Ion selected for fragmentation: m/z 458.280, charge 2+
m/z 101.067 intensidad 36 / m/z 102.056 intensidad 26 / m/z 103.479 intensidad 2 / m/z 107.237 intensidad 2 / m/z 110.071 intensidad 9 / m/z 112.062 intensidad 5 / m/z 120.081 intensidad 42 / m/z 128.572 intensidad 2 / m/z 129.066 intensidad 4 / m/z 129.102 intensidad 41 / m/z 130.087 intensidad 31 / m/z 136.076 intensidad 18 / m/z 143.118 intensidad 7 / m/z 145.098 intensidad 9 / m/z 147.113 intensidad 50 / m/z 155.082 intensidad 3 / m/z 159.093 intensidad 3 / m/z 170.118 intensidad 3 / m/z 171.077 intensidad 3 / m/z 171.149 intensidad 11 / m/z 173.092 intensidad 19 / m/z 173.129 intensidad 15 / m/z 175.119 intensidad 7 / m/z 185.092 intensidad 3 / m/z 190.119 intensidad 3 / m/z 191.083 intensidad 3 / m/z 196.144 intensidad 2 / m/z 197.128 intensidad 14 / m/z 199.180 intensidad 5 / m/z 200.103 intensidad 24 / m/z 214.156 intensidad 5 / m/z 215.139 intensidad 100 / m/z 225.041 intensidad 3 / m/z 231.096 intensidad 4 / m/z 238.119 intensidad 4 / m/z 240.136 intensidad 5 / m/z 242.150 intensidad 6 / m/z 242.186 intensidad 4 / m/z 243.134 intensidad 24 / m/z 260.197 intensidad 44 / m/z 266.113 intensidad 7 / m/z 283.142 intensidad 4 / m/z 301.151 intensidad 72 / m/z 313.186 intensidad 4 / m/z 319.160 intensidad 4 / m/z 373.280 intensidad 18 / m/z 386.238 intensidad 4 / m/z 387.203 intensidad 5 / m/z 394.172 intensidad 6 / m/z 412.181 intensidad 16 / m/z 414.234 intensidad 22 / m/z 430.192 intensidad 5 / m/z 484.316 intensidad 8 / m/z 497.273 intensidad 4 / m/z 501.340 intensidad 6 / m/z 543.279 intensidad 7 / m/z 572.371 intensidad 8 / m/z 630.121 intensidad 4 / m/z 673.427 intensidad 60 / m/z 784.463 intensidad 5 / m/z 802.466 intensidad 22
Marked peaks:
147.113 → y(1) +K
260.197 → y(2) +L
373.280 → y(3) +I
501.340 → y(4) +Q
572.371 → y(5) +A
673.427 → y(6) +T
802.466 → y(7) +E
243.134 → b(2) +LE
543.279 → b(5) +TAQ
129.102 → y(1)-18
130.087 → y(1)-17
242.186 → y(2)-18
484.316 → y(4)-17
784.463 → y(7)-18
215.139 → a(2)
145.098 → int. TA-28
155.082 → int. TA-18
173.092 → int. TA
200.103 → int. AQ
214.156 → int. QI-28
231.096 → int. ET
242.150 → int. QI
283.142 → int. TAQ-18
301.151 → int. TAQ
313.186 → int. AQI
414.234 → int. TAQI
430.192 → int. ETAQ
102.056 → immonium E
Match: LETAQILK (99%)
Modified residues: none | Formula: C41H74N10O13 | Cleavages seen: 7 of 7 | Observed mass: 914.545 Da | Order not shown by the fragments: none

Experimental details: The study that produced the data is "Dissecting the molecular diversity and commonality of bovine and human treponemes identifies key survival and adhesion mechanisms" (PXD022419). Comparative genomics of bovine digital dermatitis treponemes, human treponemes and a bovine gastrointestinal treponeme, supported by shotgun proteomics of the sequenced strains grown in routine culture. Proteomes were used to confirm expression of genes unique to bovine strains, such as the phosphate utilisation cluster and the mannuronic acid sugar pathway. Experimental condition: organism: Treponema pedis; material: cell pellet. Digestion enzyme: trypsin. Recorded on Q Exactive.